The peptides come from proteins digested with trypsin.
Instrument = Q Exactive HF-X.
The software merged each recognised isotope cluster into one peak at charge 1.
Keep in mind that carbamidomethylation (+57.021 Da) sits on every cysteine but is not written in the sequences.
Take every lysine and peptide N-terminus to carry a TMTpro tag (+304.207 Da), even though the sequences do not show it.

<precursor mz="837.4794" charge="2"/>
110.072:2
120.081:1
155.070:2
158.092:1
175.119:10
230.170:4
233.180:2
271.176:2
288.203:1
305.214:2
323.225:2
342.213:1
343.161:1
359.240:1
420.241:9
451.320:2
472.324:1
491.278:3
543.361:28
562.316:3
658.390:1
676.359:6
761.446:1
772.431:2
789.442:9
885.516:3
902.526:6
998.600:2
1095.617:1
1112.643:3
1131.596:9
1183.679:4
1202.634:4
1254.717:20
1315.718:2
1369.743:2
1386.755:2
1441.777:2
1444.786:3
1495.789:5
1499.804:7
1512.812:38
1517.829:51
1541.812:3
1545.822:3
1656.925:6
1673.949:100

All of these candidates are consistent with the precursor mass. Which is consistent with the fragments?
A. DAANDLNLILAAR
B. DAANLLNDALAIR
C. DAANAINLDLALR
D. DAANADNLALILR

DAANLLNDALAIR, listed as B. A count of matched b and y ions gives 11 for A, 22 for B, 15 for C and 11 for D.

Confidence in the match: 99%
Explained peaks: [(158.092, "y1-NH3+"), (175.119, "y1+"), (271.176, "y2-NH3+"), (288.203, "y2+"), (305.214, "whole tag"), (342.213, "y3-NH3+"), (343.161, "internal LND"), (359.240, "y3+"), (420.241, "b1+"), (472.324, "y4+"), (491.278, "b2+"), (543.361, "y5+"), (562.316, "b3+"), (658.390, "y6+"), (676.359, "b4+"), (761.446, "a5+"), (772.431, "y7+"), (789.442, "b5+"), (885.516, "y8+"), (902.526, "b6+"), (998.600, "y9+"), (1095.617, "y10-NH3+"), (1112.643, "y10+"), (1131.596, "b8+"), (1183.679, "y11+"), (1202.634, "b9+"), (1254.717, "y12+"), (1315.718, "b10+"), (1386.755, "b11+"), (1673.949, "p+")]